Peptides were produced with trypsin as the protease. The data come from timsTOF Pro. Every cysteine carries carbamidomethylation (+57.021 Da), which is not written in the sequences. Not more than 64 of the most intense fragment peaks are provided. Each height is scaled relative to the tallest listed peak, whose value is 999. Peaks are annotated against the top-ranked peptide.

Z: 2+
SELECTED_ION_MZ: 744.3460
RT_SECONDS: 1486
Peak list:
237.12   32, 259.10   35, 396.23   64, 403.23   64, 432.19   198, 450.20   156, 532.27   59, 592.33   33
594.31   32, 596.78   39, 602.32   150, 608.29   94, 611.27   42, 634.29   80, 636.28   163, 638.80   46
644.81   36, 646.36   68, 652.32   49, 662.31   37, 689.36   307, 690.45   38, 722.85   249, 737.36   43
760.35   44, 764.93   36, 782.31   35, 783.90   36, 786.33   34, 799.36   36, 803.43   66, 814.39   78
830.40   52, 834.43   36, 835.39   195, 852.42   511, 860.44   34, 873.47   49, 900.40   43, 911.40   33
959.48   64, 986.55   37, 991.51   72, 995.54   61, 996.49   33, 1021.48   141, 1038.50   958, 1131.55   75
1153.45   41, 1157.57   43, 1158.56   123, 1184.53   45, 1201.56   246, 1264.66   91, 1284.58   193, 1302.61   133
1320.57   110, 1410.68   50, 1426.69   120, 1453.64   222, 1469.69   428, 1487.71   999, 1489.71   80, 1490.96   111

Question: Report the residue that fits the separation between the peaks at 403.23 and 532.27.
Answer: The step is 129.04; glutamate (E) has residue mass 129.04 and matches it.

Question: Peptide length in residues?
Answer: Residue count: 11.

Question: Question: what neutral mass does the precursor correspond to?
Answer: 1486.677 Da, calculated as (m/z − 1.00728) × 2.

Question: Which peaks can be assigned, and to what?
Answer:
403.23	y3
532.27	y4
689.36	y5
852.42	y6
1038.50	y7
1201.56	y8
1302.61	y9
450.20	b4
636.28	b5
1184.53	b9
835.39	y6-NH3
1021.48	y7-NH3
782.31	b6-NH3

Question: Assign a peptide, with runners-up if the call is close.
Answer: ANTYWYR(cit)EVER - 90%